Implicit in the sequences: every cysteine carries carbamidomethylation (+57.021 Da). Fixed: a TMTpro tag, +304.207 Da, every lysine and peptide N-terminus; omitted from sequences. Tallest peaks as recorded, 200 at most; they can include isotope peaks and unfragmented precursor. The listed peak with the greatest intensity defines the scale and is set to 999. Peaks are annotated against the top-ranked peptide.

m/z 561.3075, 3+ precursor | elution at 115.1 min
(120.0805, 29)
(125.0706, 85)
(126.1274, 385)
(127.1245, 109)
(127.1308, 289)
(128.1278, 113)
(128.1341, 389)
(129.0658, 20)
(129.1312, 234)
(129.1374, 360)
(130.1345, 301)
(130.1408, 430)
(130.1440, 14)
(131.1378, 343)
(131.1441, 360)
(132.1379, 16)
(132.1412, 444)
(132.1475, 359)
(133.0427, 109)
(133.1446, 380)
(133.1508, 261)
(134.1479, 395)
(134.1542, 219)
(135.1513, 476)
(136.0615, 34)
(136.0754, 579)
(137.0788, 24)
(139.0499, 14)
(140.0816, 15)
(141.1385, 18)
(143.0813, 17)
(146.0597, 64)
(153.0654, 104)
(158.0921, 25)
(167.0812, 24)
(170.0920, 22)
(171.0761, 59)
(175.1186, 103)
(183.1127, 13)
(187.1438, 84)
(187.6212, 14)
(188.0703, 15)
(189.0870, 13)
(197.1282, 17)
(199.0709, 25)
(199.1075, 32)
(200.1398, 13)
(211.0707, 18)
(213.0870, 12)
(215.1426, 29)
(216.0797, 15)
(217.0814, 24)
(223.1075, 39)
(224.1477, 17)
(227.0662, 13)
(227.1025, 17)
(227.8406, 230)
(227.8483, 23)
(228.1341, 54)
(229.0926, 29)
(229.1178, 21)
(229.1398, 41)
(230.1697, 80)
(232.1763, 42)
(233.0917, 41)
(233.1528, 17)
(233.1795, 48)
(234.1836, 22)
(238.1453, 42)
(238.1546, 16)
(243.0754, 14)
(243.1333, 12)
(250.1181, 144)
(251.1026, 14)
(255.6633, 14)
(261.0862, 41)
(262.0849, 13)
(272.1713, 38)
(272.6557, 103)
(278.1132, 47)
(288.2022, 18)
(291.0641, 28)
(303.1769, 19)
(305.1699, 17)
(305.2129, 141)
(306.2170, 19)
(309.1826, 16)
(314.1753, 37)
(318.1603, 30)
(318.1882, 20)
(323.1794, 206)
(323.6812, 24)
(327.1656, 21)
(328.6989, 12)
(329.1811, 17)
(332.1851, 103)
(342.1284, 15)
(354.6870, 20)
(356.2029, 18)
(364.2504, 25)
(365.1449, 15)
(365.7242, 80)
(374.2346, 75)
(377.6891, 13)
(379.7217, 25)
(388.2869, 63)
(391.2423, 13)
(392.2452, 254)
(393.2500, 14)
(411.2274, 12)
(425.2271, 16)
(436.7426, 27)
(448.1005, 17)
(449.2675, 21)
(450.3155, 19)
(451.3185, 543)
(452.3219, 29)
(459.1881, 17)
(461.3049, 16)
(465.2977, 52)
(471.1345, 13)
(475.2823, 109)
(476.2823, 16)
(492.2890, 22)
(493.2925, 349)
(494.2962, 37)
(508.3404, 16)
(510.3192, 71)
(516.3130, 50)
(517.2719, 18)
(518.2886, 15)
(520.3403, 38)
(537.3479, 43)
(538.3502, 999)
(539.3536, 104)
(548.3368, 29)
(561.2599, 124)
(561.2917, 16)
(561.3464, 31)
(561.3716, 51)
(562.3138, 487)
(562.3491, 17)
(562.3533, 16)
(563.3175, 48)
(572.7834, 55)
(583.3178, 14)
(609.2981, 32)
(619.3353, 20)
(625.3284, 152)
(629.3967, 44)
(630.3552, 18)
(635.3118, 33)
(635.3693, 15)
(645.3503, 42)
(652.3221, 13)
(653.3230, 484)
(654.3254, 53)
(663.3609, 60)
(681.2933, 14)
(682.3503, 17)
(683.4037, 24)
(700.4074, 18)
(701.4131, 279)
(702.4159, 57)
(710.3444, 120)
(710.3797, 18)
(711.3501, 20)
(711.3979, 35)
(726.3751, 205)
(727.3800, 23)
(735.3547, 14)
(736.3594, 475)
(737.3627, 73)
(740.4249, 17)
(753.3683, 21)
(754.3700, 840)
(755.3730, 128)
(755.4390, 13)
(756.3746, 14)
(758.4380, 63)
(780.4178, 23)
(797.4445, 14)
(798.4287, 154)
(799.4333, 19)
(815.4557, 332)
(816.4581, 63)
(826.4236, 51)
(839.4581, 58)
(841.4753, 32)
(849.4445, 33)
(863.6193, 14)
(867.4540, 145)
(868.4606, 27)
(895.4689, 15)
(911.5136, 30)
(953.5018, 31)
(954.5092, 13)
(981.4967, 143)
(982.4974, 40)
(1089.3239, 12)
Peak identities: 126.13: reporter ion | 127.12: reporter ion | 127.13: reporter ion | 128.13: reporter ion | 128.13: reporter ion | 129.13: reporter ion | 129.14: reporter ion | 130.13: reporter ion | 130.14: reporter ion | 130.14: reporter ion | 131.14: reporter ion | 131.14: reporter ion | 132.14: reporter ion | 132.14: reporter ion | 132.15: reporter ion | 133.04: Imm-C(cam) | 133.14: reporter ion | 133.15: reporter ion | 134.15: reporter ion | 134.15: reporter ion | 135.15: reporter ion | 136.08: Imm-Y | 137.08: Imm-Y iso1 | 200.14: IN-CO internal | 223.11: YS-CO internal | 228.13: IN internal | 233.09: YS-H2O internal | 250.12: NY-CO internal | 251.10: YS internal | 262.08: TC internal | 278.11: NY internal | 305.21: whole tag | 306.22: whole tag iso1 | 329.18: TIN internal | 364.25: a1 | 365.14: NYS internal | 392.25: b1 | 393.25: b1 iso1 | 451.32: y1 | 452.32: y1 iso1 | 465.30: a2 | 475.28: b2-H2O | 476.28: b2-H2O iso1 | 493.29: b2 | 494.30: b2 iso1 | 520.34: y2-H2O | 538.35: y2 | 539.35: y2 iso1 | 625.33: a3 | 635.31: b3-H2O | 653.32: b3 | 654.33: b3 iso1 | 683.40: y3-H2O | 701.41: y3 | 702.42: y3 iso1 | 726.38: a4 | 727.38: a4 iso1 | 736.36: b4-H2O | 737.36: b4-H2O iso1 | 754.37: b4 | 755.37: b4 iso1 | 756.37: b4 iso2 | 797.44: y4-H2O | 798.43: y4-NH3 | 799.43: y4-NH3 iso1 | 815.46: y4 | 816.46: y4 iso1 | 839.46: a5 | 849.44: b5-H2O | 867.45: b5 | 868.46: b5 iso1 | 911.51: y5-NH3 | 953.50: a6 | 954.51: a6 iso1 | 981.50: b6 | 982.50: b6 iso1
Proposed sequence: STCTINYSK
ID confidence: confident, 99%
Elemental formula: C60[13C]14H122N14[15N]4O23S | Theoretical neutral mass: 1680.9002 Da | Matched intensity: 74% | Protein: Alpha-aminoadipic semialdehyde dehydrogenase (ALDH7A1, P49419) | Location: 520-528 | Protein's organism: Homo sapiens | Observed mass: 1680.901 Da | Stretches of unproven order: none

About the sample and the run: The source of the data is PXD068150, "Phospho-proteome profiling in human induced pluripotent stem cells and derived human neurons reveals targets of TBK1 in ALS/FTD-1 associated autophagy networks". The specimen is from Homo sapiens. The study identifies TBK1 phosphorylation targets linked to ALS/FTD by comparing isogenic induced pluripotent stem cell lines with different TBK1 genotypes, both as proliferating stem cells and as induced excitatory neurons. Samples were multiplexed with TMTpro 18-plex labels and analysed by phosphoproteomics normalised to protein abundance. Recorded for this sample: method: TMTpro 18-plex, Orbitrap HCD MS2. Digestion protease: trypsin. Fragmented by HCD.